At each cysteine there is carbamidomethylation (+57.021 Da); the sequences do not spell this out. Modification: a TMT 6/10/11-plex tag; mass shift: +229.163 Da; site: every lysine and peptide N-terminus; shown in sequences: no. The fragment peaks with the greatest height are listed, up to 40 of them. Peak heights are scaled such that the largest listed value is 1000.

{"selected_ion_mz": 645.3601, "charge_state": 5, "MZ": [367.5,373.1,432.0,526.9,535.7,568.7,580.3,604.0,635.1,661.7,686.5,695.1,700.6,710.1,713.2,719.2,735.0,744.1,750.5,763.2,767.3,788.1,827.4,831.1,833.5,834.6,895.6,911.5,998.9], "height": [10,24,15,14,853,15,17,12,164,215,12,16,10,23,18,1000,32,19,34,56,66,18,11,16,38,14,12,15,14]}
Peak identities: -
Assignment: none found

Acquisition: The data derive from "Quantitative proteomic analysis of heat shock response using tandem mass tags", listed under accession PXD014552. organism=Saccharomyces cerevisiae. Sample details: run type: fraction series; method: TMT 2-plex, multinotch SPS-MS3, Orbitrap Fusion; fraction: super-fraction 1. Low-resolution MS/MS; allow 0.5 m/z on fragment masses.